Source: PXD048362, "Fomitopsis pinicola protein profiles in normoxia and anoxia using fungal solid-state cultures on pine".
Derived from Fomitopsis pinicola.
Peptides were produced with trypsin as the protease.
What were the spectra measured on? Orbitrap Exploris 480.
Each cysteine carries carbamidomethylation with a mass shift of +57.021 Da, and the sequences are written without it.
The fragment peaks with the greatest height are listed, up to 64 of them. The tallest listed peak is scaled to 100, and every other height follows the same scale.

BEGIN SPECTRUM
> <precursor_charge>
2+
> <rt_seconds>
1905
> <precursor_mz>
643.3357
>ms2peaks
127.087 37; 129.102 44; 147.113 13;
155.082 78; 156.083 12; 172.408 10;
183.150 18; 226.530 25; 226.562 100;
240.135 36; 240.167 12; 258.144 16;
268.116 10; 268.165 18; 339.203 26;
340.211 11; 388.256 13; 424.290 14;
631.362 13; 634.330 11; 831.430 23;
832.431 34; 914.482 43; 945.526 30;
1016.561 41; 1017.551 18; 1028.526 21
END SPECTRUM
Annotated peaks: 147.113: y(1) +K | 631.362: y(5) | 914.482: y(8) +PAD | 1028.526: y(9) +N | 258.144: b(2) +EK | 129.102: y(1)-H2O | 240.135: b(2)-H2O | 634.330: precursor-H2O 2+
Peptide matches:
#1 EKNPADEILEK [fairly high, 90%]
PTMs: none; Chemical formula: C55H92N14O21; Mass error: +0.5 ppm; Matched intensity: 27%; Bonds covered: 4 of 10; Source protein: Linoleate diol synthase (FOMPIDRAFT_99109, S8FQU7); Location: 839-849; Neutral mass: 1284.657 Da; Residues the ladder does not order: E1-K2, P4-D6, E7-E10